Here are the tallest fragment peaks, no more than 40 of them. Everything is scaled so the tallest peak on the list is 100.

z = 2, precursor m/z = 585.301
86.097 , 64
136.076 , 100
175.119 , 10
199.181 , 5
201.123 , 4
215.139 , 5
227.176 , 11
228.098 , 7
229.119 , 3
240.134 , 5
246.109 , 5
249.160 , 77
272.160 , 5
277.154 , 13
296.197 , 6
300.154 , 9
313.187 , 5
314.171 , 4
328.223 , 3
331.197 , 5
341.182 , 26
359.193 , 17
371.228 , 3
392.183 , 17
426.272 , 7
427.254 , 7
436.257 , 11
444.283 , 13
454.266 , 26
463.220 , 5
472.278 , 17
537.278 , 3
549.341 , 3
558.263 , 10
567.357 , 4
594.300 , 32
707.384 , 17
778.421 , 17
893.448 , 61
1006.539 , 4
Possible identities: {"YIDALGQSFR": "99%"}
PTMs: none | Elemental formula: C53H80N14O16 | Explained intensity: 67% | Protein: Glutamate--cysteine ligase (Pden_2845, A1B5Y5) | Protein positions: 275-284 | Neutral mass: 1168.587 Da
Explained peaks:
mz,ion
86.097,immonium L/I
136.076,immonium Y
175.119,y1
201.123,internal-ID-CO
229.119,internal-ID
249.160,a2
277.154,b2
300.154,internal-IDA
392.183,b3
463.220,b4
537.278,y4
594.300,y5
707.384,y6
778.421,y7
893.448,y8
1006.539,y9

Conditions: The specimen is from Paracoccus denitrificans PD1222. Sample details: strain: PD1222; material: cells; time: mid-exponential phase; extract: SDS lysate, tryptic peptides (SP3). Digested with trypsin. The data come from Q Exactive.